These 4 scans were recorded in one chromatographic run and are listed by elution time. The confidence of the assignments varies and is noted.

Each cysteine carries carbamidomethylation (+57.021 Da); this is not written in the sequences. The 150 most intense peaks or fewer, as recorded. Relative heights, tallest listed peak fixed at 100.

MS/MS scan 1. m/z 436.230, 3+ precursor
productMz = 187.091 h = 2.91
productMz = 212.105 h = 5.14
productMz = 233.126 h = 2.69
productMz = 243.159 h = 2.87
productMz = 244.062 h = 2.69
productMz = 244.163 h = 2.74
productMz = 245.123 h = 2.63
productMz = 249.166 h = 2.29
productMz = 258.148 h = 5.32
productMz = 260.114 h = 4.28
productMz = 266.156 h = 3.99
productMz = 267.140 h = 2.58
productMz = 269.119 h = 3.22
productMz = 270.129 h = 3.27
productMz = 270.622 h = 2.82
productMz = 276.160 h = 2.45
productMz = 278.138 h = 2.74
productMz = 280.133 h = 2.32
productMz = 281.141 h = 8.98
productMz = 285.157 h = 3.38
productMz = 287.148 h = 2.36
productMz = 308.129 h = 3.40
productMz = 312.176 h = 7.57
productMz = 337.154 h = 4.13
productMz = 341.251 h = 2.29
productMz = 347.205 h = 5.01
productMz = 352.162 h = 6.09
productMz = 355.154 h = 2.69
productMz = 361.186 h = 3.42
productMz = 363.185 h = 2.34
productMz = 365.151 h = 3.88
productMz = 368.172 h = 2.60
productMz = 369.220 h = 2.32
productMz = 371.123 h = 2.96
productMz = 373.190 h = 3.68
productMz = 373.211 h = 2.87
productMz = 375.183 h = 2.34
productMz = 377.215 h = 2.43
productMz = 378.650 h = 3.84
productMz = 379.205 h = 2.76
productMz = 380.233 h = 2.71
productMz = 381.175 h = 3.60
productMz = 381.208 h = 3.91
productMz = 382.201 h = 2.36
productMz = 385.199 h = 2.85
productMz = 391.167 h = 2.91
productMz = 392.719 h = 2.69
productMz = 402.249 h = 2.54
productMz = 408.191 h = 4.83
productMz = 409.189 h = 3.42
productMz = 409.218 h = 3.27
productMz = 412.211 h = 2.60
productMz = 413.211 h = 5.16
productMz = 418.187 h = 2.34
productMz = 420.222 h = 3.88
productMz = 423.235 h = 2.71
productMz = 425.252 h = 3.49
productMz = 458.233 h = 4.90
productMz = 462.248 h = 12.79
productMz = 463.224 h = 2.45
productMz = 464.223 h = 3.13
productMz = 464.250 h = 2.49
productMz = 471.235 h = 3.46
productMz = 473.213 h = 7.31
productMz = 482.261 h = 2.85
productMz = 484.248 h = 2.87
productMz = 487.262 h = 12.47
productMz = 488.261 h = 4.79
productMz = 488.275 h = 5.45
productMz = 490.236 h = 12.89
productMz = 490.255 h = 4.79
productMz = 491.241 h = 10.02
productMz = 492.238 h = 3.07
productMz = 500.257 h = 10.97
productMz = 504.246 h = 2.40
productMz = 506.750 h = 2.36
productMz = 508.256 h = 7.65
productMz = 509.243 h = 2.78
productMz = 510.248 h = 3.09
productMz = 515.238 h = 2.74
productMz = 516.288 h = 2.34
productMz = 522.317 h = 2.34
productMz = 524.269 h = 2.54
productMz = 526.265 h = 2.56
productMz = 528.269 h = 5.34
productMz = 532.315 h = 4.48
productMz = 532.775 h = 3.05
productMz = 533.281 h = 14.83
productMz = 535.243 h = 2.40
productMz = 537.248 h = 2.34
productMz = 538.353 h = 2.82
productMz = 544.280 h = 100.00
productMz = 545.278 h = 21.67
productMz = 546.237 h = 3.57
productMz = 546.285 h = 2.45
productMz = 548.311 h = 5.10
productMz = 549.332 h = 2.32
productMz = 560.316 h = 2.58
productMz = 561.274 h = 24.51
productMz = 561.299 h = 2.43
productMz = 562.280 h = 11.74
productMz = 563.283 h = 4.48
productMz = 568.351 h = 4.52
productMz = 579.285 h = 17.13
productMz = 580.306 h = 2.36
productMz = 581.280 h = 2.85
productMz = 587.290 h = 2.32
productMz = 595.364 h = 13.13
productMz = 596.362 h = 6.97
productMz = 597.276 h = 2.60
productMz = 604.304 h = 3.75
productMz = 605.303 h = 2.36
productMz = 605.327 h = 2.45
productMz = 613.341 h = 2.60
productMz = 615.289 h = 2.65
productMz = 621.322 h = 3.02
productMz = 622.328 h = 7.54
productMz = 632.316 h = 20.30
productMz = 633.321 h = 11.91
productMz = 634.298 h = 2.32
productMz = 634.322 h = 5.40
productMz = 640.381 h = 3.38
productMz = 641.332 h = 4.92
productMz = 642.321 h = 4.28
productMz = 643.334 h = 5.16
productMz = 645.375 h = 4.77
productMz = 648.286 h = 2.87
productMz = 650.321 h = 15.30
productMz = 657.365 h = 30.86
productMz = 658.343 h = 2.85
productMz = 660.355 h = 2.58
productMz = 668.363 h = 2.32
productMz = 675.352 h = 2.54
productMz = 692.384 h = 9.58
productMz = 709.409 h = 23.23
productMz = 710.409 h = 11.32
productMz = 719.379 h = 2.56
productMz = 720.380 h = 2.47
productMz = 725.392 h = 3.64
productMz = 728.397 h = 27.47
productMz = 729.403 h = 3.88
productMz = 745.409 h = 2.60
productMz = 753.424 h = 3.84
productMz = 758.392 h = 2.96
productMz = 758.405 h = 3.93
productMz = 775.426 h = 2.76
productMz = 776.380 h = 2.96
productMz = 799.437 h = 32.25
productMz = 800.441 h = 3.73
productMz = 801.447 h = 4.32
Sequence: ELQHAALGGT(-18.01)ATR 70%; or ELQHAALGGTAT(-18.01)R 20%
Source protein: Secretory carrier-associated membrane protein 3 (SCAMP3, O14828)
Fragment annotation for the first candidate:
276.160 → y2
347.205 → y3
487.262 → y5
544.280 → y6
657.365 → y7
728.397 → y8
799.437 → y9
532.775 → y11^2
508.256 → b4
579.285 → b5
650.321 → b6
382.201 → b7^2
413.211 → y4-NH3
526.265 → y6-H2O
524.269 → y11-NH3^2
580.306 → y12-H2O^2
490.236 → b4-H2O
561.274 → b5-H2O
281.141 → b5-H2O^2
632.316 → b6-H2O
745.409 → b7-H2O
622.328 → a6
379.205 → int LQH
562.280 → b5-H2O 13C
563.283 → b5-H2O 13C2
633.321 → b6-H2O 13C
634.322 → b6-H2O 13C2
729.403 → y8 13C
800.441 → y9 13C

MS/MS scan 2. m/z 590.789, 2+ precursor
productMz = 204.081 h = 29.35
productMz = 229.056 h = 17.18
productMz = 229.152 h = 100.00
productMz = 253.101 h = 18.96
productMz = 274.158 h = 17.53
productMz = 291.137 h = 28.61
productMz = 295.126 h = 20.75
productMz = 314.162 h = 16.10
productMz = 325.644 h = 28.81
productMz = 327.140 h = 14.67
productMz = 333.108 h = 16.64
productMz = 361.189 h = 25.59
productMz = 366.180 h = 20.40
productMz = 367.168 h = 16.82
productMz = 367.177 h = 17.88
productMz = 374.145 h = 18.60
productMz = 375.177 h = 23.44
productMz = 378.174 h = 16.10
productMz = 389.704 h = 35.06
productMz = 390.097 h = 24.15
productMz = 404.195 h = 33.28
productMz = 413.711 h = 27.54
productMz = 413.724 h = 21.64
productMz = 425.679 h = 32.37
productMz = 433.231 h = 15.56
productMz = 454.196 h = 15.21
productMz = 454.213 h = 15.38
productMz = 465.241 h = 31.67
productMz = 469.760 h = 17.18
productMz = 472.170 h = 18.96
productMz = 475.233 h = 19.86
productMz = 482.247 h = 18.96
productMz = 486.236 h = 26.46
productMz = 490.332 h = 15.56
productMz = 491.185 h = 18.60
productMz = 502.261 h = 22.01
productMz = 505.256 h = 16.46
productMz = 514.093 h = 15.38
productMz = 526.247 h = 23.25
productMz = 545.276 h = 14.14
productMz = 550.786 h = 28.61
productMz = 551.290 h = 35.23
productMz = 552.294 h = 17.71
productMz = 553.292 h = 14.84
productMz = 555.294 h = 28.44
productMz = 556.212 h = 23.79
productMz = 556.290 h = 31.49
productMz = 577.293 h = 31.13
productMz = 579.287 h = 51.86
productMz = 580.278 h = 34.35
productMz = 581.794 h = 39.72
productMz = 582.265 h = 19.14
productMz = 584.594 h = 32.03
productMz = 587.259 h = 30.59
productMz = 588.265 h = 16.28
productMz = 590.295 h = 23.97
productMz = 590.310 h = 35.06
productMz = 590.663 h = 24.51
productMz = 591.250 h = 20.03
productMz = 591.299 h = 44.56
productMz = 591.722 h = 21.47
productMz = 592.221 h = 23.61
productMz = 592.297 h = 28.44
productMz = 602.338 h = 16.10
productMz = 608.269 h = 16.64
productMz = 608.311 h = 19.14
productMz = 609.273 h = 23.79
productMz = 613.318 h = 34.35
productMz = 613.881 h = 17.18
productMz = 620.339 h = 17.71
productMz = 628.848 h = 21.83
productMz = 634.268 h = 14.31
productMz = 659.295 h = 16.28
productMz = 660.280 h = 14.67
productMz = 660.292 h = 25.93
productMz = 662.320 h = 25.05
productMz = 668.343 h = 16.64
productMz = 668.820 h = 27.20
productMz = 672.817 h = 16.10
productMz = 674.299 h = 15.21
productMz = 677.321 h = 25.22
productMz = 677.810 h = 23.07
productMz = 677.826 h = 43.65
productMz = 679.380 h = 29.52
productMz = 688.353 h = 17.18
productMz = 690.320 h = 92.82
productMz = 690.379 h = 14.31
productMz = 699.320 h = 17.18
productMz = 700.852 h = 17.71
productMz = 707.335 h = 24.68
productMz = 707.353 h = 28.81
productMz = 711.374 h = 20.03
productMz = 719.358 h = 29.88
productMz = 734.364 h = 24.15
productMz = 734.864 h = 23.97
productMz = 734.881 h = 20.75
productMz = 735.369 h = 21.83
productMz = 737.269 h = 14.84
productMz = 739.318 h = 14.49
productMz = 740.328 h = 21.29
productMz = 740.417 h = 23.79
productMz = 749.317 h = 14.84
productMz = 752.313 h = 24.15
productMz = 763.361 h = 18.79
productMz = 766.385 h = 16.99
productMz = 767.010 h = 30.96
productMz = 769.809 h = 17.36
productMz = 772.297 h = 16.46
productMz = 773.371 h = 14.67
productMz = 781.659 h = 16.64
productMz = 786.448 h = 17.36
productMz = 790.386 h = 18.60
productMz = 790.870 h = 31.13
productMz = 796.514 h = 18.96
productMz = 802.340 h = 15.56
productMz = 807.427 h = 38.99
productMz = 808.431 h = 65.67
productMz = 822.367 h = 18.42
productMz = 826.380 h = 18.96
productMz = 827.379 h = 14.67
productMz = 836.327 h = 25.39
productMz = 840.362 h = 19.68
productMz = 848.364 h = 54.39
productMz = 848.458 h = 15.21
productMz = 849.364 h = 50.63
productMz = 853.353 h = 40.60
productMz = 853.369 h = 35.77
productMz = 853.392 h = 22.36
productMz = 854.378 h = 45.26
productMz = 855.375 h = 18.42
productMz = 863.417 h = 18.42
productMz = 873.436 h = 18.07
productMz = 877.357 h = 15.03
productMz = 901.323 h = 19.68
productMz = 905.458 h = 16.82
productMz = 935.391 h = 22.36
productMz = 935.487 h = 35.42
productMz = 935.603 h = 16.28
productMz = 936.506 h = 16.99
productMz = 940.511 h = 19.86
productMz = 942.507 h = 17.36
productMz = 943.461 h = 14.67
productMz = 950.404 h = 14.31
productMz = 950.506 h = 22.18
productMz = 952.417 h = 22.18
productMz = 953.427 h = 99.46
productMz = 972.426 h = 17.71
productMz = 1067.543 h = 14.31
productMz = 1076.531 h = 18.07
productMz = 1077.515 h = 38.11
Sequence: NMQNVEHVPL 65%; or something else 35%
Fragment annotation:
229.152 → y2
807.427 → y7
935.487 → y8
374.145 → b3
587.259 → b5
853.369 → b7
952.417 → b8
790.386 → y7-NH3
836.327 → b7-NH3
935.391 → b8-NH3
582.265 → prec-NH3^2
588.265 → b5 13C

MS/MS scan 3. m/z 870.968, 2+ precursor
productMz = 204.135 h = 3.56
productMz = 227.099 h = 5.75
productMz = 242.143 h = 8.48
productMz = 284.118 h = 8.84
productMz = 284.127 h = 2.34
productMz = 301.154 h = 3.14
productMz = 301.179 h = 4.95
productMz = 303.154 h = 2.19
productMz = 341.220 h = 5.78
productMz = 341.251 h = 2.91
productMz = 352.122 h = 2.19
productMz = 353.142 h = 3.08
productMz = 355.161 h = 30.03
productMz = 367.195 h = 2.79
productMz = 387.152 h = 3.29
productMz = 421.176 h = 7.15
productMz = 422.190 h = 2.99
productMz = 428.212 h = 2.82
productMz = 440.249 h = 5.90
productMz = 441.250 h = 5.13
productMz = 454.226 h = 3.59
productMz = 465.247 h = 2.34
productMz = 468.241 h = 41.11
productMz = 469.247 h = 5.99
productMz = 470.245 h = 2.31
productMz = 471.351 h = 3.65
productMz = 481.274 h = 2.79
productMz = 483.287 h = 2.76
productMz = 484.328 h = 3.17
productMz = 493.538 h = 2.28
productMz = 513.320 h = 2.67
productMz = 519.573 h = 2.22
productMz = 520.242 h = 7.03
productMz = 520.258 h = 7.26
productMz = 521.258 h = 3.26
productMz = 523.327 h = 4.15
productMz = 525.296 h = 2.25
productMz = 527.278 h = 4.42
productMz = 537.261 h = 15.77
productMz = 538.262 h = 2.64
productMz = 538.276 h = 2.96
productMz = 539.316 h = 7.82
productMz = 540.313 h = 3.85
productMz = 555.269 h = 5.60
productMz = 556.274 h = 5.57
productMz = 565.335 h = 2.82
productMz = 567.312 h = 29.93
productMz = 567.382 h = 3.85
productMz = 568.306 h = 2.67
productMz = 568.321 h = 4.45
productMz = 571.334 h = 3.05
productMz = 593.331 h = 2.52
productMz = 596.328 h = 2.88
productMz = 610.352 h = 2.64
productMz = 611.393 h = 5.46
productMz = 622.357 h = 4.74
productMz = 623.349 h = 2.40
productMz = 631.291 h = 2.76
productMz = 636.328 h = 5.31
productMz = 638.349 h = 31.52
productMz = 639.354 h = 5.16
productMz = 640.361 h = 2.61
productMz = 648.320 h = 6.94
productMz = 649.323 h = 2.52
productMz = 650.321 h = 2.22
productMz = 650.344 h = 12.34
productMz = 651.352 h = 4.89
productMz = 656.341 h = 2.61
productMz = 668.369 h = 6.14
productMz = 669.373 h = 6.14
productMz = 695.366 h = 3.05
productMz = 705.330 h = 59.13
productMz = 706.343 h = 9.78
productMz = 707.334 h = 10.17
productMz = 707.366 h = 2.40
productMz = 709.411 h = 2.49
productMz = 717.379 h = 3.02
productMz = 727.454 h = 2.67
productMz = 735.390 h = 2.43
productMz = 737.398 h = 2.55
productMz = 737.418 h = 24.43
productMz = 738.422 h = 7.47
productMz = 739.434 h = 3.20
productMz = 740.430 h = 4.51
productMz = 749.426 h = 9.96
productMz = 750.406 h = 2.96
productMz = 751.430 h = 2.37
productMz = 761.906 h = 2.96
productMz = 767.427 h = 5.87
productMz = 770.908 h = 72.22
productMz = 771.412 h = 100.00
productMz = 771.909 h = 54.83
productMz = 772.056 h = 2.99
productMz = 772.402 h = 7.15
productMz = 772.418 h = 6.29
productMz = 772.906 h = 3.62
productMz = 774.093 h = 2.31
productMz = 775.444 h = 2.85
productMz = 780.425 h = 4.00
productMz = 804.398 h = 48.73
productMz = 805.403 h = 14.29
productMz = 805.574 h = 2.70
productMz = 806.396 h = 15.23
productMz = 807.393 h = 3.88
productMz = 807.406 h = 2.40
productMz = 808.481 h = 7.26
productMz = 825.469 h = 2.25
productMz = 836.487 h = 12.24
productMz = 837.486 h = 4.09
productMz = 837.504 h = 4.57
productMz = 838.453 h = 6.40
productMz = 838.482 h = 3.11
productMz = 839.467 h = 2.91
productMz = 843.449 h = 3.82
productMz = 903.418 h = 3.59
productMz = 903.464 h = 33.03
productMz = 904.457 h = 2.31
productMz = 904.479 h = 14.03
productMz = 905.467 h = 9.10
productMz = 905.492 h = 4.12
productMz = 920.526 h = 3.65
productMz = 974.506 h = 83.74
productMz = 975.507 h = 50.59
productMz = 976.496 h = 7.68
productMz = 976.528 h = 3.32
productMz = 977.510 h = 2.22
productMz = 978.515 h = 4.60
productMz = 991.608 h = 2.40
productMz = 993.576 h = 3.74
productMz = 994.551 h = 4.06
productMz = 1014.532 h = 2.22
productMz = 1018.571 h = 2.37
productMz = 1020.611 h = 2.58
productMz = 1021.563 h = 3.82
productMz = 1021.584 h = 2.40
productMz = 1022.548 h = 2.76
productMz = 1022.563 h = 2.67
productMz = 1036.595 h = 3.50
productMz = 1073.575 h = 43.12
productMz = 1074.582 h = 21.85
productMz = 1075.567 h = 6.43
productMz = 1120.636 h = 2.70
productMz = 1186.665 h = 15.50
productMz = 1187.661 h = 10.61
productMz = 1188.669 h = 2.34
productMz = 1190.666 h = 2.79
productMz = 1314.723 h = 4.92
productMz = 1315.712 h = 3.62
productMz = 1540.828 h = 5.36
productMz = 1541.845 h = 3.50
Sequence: SIPEGALVAVVGQVGCGK 99%
Explained intensity: 64%
Backbone bonds with an ion: 11 of 17
Source protein: Multidrug resistance-associated protein 1 (ABCC1, P33527)
Fragment annotation:
204.135 → y2
520.258 → y5
648.320 → y6
705.330 → y7
804.398 → y8
903.464 → y9
974.506 → y10
1073.575 → y11
1186.665 → y12
1314.723 → y14
1540.828 → y16
770.908 → y16^2
555.269 → b6
668.369 → b7
767.427 → b8
838.453 → b9
1036.595 → b11
631.291 → y6-NH3
761.906 → y16-H2O^2
537.261 → b6-H2O
650.344 → b7-H2O
749.426 → b8-H2O
1018.571 → b11-H2O
527.278 → a6
640.361 → a7
739.434 → a8
341.220 → int GALV
355.161 → int PEGA
468.241 → int PEGAL
567.312 → int PEGALV
469.247 → int PEGAL 13C
470.245 → int PEGAL 13C2
521.258 → y5 13C
538.262 → b6-H2O 13C
649.323 → y6 13C
651.352 → b7-H2O 13C
771.412 → y16^2 13C
771.909 → y16^2 13C2
772.418 → y16^2 13C3
805.403 → y8 13C
975.507 → y10 13C
1074.582 → y11 13C
1187.661 → y12 13C
1188.669 → y12 13C2
1541.845 → y16 13C

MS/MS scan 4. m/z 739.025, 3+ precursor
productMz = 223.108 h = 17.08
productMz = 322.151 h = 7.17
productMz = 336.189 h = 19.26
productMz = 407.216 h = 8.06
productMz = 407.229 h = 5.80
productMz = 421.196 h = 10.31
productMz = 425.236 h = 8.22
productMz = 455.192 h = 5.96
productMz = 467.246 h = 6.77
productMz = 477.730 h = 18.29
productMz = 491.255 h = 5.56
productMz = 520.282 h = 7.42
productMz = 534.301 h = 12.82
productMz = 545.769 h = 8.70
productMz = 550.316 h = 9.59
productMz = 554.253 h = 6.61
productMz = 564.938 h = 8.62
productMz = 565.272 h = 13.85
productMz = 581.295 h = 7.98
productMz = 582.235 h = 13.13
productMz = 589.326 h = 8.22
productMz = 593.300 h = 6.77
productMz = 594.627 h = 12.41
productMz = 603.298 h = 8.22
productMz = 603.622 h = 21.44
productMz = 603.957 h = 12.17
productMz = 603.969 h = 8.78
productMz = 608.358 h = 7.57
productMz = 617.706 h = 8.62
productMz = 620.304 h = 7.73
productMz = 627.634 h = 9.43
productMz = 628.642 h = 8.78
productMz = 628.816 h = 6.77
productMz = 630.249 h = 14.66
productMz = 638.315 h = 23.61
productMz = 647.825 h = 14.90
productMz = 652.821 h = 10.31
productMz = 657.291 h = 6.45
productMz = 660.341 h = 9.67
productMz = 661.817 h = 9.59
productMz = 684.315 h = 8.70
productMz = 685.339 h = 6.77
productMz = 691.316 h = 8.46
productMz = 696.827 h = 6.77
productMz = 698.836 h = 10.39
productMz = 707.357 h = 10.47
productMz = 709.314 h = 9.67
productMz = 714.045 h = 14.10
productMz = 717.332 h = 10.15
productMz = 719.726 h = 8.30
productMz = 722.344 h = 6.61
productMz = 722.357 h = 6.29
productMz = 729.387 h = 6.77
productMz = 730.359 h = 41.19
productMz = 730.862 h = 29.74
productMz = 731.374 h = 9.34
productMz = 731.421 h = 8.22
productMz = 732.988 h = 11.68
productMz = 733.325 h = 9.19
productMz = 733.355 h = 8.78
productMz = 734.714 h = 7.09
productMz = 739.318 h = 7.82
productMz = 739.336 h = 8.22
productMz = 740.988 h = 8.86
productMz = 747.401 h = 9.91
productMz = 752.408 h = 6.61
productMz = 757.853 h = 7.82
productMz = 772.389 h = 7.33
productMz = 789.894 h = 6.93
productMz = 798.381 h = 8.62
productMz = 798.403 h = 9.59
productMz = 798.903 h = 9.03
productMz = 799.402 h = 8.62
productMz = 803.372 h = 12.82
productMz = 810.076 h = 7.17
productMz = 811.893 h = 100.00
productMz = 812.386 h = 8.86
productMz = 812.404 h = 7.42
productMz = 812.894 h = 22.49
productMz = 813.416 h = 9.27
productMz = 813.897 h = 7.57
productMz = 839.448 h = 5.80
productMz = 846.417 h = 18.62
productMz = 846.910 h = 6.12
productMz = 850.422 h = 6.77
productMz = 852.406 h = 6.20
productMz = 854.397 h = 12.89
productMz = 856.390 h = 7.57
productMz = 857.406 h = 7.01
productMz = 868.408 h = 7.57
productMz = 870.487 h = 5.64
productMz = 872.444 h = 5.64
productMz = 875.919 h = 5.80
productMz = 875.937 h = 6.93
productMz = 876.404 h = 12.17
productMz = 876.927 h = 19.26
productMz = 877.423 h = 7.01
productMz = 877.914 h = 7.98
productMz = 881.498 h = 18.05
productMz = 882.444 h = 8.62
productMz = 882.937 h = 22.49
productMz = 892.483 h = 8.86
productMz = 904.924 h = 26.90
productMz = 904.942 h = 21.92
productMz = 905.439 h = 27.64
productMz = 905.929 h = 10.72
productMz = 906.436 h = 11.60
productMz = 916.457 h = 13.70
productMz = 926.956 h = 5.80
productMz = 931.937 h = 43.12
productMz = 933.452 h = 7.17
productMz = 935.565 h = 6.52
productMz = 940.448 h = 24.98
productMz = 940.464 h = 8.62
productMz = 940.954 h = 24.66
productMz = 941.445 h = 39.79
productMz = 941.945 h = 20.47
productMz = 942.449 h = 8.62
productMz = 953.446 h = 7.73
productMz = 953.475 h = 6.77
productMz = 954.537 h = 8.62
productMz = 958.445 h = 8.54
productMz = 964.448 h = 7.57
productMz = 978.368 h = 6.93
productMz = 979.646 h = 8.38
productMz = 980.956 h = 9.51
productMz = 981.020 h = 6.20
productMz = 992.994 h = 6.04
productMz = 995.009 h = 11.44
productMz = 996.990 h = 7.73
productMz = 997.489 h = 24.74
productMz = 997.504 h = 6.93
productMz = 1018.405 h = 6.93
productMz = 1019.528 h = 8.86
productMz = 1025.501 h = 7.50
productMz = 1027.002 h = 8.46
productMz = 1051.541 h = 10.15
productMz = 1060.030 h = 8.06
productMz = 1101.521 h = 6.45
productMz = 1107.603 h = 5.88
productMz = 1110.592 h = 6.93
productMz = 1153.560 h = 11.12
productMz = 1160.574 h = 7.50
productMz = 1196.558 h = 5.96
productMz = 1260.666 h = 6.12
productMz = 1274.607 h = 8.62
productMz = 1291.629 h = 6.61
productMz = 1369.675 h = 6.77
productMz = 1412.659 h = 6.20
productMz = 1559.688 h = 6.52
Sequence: QYHEVIGHPVMPAYWALGF 85%; or something else 15%
Explained intensity: 25%
Backbone bonds with an ion: 10 of 18
Source protein: Sucrase-isomaltase, intestinal (SI, P14410)
Fragment annotation:
223.108 → y2
336.189 → y3
407.229 → y4
593.300 → y5
657.291 → b5
964.448 → b8
1160.574 → b10
1291.629 → b11
730.359 → b13^2
811.893 → b14^2
904.924 → b15^2
940.448 → b16^2
996.990 → b17^2
1025.501 → b18^2
953.475 → y17-H2O^2
1274.607 → b11-NH3
803.372 → b14-NH3^2
931.937 → b16-NH3^2
733.355 → prec-NH3^3
730.862 → b13^2 13C
940.954 → b16^2 13C

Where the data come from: The analysed material came from Homo sapiens. Proteomic and phosphoproteomic profiling of esophagogastric junction adenocarcinoma tumors and paired normal adjacent tissues from patients. The design supports tumor versus normal adjacent tissue comparisons and comparison of proteomic subtypes among tumors. Conditions of this sample: material: esophagogastric junction tissue. The digest was prepared with trypsin. Analysis was carried out on autoflex.